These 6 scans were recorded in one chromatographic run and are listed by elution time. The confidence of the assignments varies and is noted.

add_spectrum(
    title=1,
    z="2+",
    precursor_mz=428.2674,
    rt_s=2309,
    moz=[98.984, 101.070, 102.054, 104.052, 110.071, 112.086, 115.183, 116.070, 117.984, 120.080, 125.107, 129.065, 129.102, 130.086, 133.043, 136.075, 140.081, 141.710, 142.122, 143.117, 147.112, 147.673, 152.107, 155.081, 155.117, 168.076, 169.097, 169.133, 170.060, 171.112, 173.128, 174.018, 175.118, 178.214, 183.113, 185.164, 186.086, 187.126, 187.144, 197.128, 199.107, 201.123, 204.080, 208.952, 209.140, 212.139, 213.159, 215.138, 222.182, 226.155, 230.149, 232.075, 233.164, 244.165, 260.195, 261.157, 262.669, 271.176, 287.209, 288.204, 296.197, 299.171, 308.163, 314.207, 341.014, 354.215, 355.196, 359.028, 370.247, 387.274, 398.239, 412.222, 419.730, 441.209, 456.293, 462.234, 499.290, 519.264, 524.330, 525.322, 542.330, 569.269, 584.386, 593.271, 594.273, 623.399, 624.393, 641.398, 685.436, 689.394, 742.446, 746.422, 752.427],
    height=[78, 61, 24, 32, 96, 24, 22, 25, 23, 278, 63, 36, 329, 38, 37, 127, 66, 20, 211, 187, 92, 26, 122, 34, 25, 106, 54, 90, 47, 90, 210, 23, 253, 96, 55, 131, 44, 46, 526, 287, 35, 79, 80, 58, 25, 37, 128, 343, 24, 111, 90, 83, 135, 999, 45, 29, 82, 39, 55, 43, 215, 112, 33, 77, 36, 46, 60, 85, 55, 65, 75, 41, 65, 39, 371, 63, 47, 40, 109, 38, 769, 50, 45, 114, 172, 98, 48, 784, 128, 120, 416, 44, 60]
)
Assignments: 147.112 = y1; 244.165 = y2; 186.086 = b2; 299.171 = b3; 499.290 = b5; 129.102 = y1-H2O; 130.086 = y1-NH3; 226.155 = y2-H2O; 168.076 = b2-H2O; 101.070 = a1; 271.176 = a3
Candidate peptides:
- QGLTVLPK (0.40)
- IGTNLPLK (0.30)

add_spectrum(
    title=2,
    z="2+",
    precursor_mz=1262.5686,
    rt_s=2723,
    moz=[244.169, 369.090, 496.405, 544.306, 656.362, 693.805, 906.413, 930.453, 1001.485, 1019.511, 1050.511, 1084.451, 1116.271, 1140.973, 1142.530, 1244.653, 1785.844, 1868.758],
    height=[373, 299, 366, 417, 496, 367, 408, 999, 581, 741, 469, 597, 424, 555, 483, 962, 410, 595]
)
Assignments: none
Candidate peptides: none found

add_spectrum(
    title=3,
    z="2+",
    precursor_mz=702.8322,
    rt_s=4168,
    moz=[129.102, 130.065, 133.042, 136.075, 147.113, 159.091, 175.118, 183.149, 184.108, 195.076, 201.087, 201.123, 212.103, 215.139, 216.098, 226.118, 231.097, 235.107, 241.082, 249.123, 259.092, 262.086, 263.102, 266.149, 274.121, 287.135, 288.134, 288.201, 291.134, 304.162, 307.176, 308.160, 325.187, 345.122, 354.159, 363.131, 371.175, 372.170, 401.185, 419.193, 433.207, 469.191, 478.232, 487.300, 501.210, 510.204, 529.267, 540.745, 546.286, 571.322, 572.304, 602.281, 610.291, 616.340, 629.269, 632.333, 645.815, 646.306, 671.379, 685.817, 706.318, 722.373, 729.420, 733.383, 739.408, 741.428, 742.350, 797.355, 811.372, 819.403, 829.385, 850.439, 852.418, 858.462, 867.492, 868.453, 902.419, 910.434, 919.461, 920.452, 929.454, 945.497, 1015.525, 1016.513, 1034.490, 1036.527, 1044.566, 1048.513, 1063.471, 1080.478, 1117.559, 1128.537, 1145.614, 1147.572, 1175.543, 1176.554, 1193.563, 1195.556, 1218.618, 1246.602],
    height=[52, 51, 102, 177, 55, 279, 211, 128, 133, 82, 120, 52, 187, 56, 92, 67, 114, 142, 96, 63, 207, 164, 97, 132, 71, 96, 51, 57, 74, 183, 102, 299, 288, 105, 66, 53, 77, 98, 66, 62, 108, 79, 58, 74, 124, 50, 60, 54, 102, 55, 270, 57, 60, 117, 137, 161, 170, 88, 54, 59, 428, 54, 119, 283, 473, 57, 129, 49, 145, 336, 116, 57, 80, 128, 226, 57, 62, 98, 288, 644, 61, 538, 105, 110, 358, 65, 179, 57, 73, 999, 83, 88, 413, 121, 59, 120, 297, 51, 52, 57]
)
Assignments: 175.118 = y1; 304.162 = y2; 433.207 = y3; 546.286 = y4; 706.318 = y5; 819.403 = y6; 920.452 = y7; 1080.478 = y8; 540.745 = y8++; 1193.563 = y9; 645.815 = y10++; 212.103 = b2; 325.187 = b3; 287.135 = y2-NH3; 529.267 = y4-NH3; 1175.543 = y9-H2O; 195.076 = b2-NH3; 307.176 = b3-H2O; 308.160 = b3-NH3; 184.108 = a2; 371.175 = internal PLC[+57.0215]; 133.042 = Imm-C(cam)
Candidate peptides:
- NPLC[+57.0215]TLC[+57.0215]LEER (0.99)
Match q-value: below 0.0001
Taxon: Homo sapiens

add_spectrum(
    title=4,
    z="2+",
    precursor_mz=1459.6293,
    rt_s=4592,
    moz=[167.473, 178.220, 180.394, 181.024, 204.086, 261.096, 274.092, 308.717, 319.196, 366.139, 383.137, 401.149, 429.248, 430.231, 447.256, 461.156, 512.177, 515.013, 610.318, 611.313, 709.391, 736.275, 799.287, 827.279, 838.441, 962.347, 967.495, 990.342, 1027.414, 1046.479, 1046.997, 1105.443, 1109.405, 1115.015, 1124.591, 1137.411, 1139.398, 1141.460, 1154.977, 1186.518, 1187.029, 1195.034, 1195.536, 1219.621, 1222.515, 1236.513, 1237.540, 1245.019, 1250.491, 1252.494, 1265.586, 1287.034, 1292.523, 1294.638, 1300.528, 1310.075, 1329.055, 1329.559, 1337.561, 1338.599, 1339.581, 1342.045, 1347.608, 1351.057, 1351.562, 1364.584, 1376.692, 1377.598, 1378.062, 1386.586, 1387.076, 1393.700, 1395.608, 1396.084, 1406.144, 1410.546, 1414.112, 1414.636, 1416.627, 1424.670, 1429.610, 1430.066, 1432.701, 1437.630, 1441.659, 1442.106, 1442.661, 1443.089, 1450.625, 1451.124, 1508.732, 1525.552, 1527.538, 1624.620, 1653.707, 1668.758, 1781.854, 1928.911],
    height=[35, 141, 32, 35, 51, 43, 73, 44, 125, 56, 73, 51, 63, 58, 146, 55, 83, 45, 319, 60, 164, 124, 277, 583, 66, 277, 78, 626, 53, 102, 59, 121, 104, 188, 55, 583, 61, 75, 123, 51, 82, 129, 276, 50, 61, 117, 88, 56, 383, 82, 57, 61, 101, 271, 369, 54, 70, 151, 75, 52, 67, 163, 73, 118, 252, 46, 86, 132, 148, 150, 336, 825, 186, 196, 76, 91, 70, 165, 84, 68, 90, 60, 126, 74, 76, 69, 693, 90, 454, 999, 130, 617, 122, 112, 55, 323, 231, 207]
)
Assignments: 319.196 = y3; 447.256 = y4; 610.318 = y5; 709.391 = y6; 838.441 = y7; 1294.638 = y11; 1393.700 = y12; 1508.732 = y13; 1668.758 = y14; 1781.854 = y15; 1928.911 = y16; 1046.479 = y17++; 1115.015 = y18++; 1195.034 = y19++; 1310.075 = y21++; 1338.599 = y22++; 401.149 = b4; 827.279 = b7; 990.342 = b8; 1137.411 = b9; 1250.491 = b10; 1410.546 = b11; 1525.552 = b12; 1624.620 = b13; 1105.443 = b18++; 1154.977 = b19++; 1236.513 = b20++; 1300.528 = b21++; 1351.057 = b22++; 1386.586 = b23++; 429.248 = y4-H2O; 430.231 = y4-NH3; 1219.621 = y10-H2O; 1376.692 = y12-NH3; 1186.518 = y19-NH3++; 1395.608 = y23-NH3++; 383.137 = b4-H2O; 512.177 = b5-H2O; 1342.045 = b22-H2O++; 1378.062 = b23-NH3++; 799.287 = a7; 962.347 = a8; 1450.625 = p-H2O++; 1451.124 = p-NH3++; 461.156 = internal C[+57.0215]HY; 1187.029 = y19-NH3++ isotope; 1195.536 = y19++ isotope; 1351.562 = b22++ isotope; 1387.076 = b23++ isotope
Candidate peptides:
- [-17.0265]-QMGTEC[+57.0215]HYFIC[+57.0215]DVGNREEVYQTAK (0.99)
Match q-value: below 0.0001
Taxon: Homo sapiens

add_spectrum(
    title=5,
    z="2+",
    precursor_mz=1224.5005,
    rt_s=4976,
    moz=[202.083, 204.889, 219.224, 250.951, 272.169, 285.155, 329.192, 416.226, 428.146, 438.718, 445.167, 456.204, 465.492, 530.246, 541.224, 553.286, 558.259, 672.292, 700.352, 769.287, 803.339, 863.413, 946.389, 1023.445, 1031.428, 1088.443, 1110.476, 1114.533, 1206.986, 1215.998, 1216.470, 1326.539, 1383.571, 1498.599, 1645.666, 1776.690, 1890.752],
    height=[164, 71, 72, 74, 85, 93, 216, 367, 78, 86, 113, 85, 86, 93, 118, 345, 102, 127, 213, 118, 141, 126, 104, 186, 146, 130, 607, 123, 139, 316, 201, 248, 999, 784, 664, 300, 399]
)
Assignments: 272.169 = y2; 329.192 = y3; 416.226 = y4; 553.286 = y5; 700.352 = y6; 863.413 = y7; 1023.445 = y8; 1110.476 = y9; 1326.539 = y11; 1383.571 = y12; 1498.599 = y13; 1645.666 = y14; 1890.752 = y16; 1088.443 = y19++; 202.083 = b2; 445.167 = b5; 672.292 = b7; 803.339 = b8; 541.224 = b6-NH3; 1215.998 = p-NH3++; 285.155 = internal GLN
Candidate peptides:
- NSADGLNMFDGTDSC[+57.0215]YFHSGPR (0.99)
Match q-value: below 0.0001
Taxon: Homo sapiens

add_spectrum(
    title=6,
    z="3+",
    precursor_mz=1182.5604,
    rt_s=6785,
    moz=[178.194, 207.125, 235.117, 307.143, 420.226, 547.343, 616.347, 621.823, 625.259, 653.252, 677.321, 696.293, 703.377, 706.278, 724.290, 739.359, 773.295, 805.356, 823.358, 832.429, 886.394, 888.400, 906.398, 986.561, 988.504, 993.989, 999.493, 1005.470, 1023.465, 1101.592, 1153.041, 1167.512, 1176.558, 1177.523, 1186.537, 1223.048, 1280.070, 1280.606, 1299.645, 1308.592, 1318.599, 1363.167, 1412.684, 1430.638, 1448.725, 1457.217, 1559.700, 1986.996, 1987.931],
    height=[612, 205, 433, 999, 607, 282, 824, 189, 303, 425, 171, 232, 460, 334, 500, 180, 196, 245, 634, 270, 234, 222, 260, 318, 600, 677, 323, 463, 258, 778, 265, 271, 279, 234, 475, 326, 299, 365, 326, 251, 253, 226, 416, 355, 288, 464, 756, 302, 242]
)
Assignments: 307.143 = y2; 420.226 = y3; 616.347 = y5; 703.377 = y6; 832.429 = y7; 988.504 = y9; 1101.592 = y10; 1986.996 = y17; 993.989 = y17++; 653.252 = b6; 724.290 = b7; 823.358 = b8; 1023.465 = b10; 1186.537 = b11; 1430.638 = b13; 1559.700 = b14; 1223.048 = b21++; 706.278 = b7-H2O; 805.356 = b8-H2O; 906.398 = b9-H2O; 1005.470 = b10-H2O; 888.400 = b16-H2O++; 625.259 = a6; 696.293 = a7; 1176.558 = p-H2O+++; 207.125 = internal PH-CO; 235.117 = internal PH
Candidate peptides:
- ESDSPHAVTVYMLEPHSC[+57.0215]QYILGVESPVIC[+57.0215]K (0.90)
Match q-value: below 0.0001
Taxon: Homo sapiens

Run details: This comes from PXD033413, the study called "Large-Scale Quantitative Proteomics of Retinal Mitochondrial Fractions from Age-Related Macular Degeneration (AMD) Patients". Species: Homo sapiens. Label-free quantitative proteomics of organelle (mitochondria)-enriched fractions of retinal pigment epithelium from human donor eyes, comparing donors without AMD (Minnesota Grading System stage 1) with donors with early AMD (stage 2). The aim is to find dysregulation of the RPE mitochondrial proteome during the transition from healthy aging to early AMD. Sample details: material: retinal pigment epithelium, organelle-enriched fraction; clinical group: early AMD (Minnesota Grading System stage 2). Enzyme used for proteolysis: trypsin. Source instrument: Orbitrap Fusion Lumos.